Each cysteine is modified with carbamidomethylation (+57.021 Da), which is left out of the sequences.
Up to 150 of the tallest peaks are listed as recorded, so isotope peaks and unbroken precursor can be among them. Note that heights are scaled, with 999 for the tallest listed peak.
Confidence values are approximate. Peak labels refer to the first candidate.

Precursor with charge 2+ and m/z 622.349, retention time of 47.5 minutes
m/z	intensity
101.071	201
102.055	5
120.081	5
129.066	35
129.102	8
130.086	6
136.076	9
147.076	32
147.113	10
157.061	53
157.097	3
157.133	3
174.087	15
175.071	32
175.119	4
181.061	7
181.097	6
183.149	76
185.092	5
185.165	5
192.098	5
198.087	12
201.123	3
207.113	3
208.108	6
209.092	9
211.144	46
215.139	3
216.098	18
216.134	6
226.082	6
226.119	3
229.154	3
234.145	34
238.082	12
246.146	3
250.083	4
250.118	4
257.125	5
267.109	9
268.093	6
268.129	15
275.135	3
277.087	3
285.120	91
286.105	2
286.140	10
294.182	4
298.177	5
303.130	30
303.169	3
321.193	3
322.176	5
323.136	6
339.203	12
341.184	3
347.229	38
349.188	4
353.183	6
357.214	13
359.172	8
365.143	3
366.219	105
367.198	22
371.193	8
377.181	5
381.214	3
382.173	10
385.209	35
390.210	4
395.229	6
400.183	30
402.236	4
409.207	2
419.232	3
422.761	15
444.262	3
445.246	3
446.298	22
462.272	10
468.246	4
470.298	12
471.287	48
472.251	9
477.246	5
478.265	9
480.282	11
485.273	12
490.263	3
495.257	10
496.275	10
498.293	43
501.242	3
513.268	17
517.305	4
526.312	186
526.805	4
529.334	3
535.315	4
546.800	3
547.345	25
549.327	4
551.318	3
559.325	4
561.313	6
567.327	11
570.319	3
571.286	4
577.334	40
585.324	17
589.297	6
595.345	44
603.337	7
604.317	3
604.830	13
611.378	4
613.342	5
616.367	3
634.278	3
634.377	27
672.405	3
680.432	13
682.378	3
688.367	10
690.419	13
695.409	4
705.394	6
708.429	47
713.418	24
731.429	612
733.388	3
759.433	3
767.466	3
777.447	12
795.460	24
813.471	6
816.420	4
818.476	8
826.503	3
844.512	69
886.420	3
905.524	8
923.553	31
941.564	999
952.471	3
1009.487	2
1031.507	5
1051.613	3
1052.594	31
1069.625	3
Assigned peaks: 941.564 (y9), 731.429 (y7), 101.071 (immonium Q), 526.312 (y10-H2O²⁺), 366.219 (y7²⁺), 285.120 (b3-H2O), 183.149 (internal PL-CO), 844.512 (y8), 157.061 (b2-H2O), 471.287 (y9²⁺), 211.144 (internal PL), 595.345 (internal PLPSTV), 498.293 (internal PSTVL), 347.229 (y3), 385.209 (internal PSTV), 234.145 (y2), 147.076 (a2), 175.071 (b2), 1052.594 (y10-NH3), 923.553 (y9-H2O), 303.130 (b3), 400.183 (b4), 634.377 (y6), 547.345 (y5), 713.418 (y7-H2O), 446.298 (y4), 216.098 (internal SQ), 585.324 (internal PSTVLS), 513.268 (b5), 268.129 (internal PST-H2O), 422.761 (y8²⁺), 357.214 (y7-H2O²⁺), 339.203 (internal QPL), 485.273 (a5), 198.087 (internal SQ-H2O), 147.113 (y1), 495.257 (b5-H2O), 286.140 (internal PST), 382.173 (b4-H2O), 496.275 (internal PLPST), 129.102 (y1-H2O), 216.134 (y2-H2O), 395.229 (internal PLPS), 130.086 (y1-NH3), 298.177 (internal LPS), 613.342 (p-H2O²⁺), 185.092 (internal PS), 535.315 (y10²⁺), 526.805 (y10-NH3²⁺), 1069.625 (y10), 529.334 (y5-H2O), 157.097 (internal PS-CO), 226.119 (internal QP), 201.123 (internal TV), 275.135 (a3), 616.367 (y6-H2O), 1051.613 (y10-H2O), 826.503 (y8-H2O), 570.319 (y11-NH3²⁺), 286.105 (b3-NH3)
ID: SSQPLPSTVLSK
Certainty: confident
Modifications: none | Molecular formula: C54H94N14O19 | Monoisotopic mass: 1242.6820 Da | Cleavages seen: 10 of 11 | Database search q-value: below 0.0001 | Protein: Rieske domain-containing protein (KIW84_074573, A0A9D4VT61) | Location: 441-452 | Measured neutral mass: 1242.683 Da | Order not fixed by the main ion series: none

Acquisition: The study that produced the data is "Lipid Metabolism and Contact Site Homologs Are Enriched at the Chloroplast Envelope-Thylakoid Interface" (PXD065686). Biological source: Lathyrus oleraceus. Pea chloroplasts were lysed, and membranes were separated on discontinuous then continuous sucrose gradients. Fractions were TCA-precipitated, gel-loaded and digested in-gel with trypsin. Peptides were run by nano-LC-MS/MS on a CSH C18 column with an Orbitrap Eclipse and searched with Mascot. Sample conditions: material: chloroplast membrane fraction; extract: sucrose gradient membrane fraction, in-gel tryptic digest. Proteins were proteolysed with trypsin. The instrument in this experiment was Orbitrap Eclipse.